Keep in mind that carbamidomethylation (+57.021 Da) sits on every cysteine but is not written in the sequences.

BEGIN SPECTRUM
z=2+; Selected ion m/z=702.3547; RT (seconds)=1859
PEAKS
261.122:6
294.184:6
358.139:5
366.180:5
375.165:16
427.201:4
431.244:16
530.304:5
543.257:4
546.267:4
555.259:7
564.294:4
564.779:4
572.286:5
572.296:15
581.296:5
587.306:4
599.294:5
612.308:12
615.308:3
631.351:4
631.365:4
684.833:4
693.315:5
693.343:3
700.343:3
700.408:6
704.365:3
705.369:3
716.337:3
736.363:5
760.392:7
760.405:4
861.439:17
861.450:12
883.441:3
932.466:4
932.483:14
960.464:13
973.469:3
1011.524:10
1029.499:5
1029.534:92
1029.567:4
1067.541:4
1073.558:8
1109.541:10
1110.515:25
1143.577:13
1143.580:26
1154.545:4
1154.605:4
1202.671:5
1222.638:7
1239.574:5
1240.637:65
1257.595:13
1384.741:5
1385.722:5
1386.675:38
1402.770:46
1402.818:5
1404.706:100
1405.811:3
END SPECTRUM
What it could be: {"YPNPATETVHFK": "99%"}
Modifications: none
Calculated monoisotopic mass: 1402.6881 Da
Share of listed intensity explained: 49%
Backbone bonds with an ion: 11 of 11
Species: Chryseobacterium nematophagum
Observed mass: 1402.695 Da
Peaks accounted for:
mz,ion
261.122,b2
294.184,y2
358.139,b3-NH3
375.165,b3
431.244,y3
530.304,y4
543.257,b5
572.296,y10++
612.308,y11-NH3++
631.351,y5
693.343,parent-H2O++
760.405,y6
861.450,y7
932.483,y8
973.469,b9
1011.524,y9-H2O
1029.534,y9
1110.515,b10
1143.580,y10
1222.638,y11-H2O
1239.574,b11-H2O
1240.637,y11
1257.595,b11

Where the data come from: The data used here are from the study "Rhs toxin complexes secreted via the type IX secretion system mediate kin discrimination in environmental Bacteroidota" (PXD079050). The sample analysed here came from Chryseobacterium nematophagum. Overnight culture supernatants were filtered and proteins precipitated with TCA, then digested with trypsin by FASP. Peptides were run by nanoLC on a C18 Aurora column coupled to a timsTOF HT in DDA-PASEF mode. Sample details: material: culture supernatant (secreted proteins); genotype: wild type; time: overnight culture; extract: TCA precipitation. Digest: trypsin. MS instrument: timsTOF HT.